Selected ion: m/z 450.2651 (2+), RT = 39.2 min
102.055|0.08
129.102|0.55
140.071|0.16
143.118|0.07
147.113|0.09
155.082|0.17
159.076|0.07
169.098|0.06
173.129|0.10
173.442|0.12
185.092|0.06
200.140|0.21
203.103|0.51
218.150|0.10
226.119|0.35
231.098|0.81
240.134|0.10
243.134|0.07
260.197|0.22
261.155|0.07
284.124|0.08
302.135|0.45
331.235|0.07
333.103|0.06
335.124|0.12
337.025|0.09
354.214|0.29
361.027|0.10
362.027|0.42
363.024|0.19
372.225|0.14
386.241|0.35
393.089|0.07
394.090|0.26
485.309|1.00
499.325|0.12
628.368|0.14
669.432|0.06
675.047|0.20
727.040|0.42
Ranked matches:
- TEAIPGAKI | high
Theoretical neutral mass: 898.5124 Da | Mass error: +3.6 ppm | Intensity explained: 45% | Backbone bonds with an ion: 5 of 8 | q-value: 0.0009 | From protein: Armadillo repeat-containing X-linked protein 4 (ARMCX4, Q5H9R4) | Organism: Homo sapiens | Precursor neutral mass: 898.516 Da | Order not fixed by the main ion series: T1-E2, P5-G6, K8-I9
Assignments: 102.055 E immonium, 203.103 a2, 226.119 int(PGA), 231.098 b2, 260.197 y2, 284.124 b3-H2O, 302.135 b3, 331.235 y3, 354.214 int(PGAK), 485.309 y5, 669.432 y7

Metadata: The specimen is from Homo sapiens. Cryomilled cells lysed in IGEPAL buffer; HLA-I complexes captured with W6/32 antibody, eluted with 10% acetic acid, RP-HPLC fractionated into 48 fractions concatenated to 10; nanoLC C18 Orbitrap Fusion DDA, HCD, no enzyme. There was no protease digestion in this experiment. Spectra from Orbitrap Fusion.